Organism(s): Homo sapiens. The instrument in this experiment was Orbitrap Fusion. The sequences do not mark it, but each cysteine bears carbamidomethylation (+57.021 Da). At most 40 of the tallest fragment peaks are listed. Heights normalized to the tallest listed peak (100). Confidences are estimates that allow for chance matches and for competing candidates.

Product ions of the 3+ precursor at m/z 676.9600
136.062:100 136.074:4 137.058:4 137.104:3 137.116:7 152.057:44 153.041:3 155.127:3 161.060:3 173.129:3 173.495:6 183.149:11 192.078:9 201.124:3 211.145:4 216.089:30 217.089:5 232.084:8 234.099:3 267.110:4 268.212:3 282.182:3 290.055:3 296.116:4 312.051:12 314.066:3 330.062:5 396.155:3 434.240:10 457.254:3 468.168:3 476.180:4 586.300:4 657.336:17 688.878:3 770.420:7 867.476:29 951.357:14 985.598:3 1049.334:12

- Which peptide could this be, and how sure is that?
  1) HEEQS[Phospho]NEDIPIAEQSSK[Label:13C(6)15N(2)]	99%

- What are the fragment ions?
  155.127 y1, 457.254 y4, 586.300 y5, 657.336 y6, 770.420 y7, 867.476 y8, 434.240 y8(2+), 267.110 b2, 396.155 b3, 1049.334 b8, 137.116 y1-18, 951.357 b8-98, 476.180 b8-98(2+), 282.182 PIA internal

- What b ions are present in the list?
  b2, b3 and b8.

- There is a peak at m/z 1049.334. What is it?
  The ion b8 accounts for m/z 1049.334: the first 8 residues (HEEQSNED), charge 1+.

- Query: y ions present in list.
  y1, y4, y5, y6, y7 and y8.